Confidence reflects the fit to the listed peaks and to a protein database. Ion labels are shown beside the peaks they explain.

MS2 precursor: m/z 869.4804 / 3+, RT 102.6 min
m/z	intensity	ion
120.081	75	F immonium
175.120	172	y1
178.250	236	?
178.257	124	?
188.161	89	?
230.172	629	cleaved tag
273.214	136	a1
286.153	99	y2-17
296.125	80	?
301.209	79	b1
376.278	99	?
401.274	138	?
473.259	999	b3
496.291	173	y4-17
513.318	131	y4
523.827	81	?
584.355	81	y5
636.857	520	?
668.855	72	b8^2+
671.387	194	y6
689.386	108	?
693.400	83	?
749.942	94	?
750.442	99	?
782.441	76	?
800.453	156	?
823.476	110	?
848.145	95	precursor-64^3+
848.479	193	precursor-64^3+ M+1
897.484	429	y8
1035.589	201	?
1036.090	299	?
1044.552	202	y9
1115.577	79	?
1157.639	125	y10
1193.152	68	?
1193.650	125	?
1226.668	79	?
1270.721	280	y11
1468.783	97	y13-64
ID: [+229.1629]-AGDPFK[+229.1629]M[+15.9949]DILFPESAPLQR
Reliability: 0.99
Runners-up: nothing close
Modified residues: a TMT 6/10/11-plex tag on the N-terminus, a TMT 6/10/11-plex tag on K6 and oxidation on M7; Calculated monoisotopic mass: 2605.3980 Da; Precursor error: +8.2 ppm; Explained intensity: 59%; Source protein: Trigger factor domain protein (Dhaf_0732, B8FW10); Protein positions: 95-113; Taxon: Desulfitobacterium hafniense

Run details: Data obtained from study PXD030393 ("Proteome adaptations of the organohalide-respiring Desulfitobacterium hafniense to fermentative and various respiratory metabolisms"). The sample material stems from Desulfitobacterium hafniense DCB-2. Conditions of this sample: strain: DCB-2; material: cells; extract: OFF-Gel peptide fraction; fraction: 02. The protein sample was treated with trypsin for digestion. The spectra come from Orbitrap Fusion Lumos, and fragmentation was by HCD.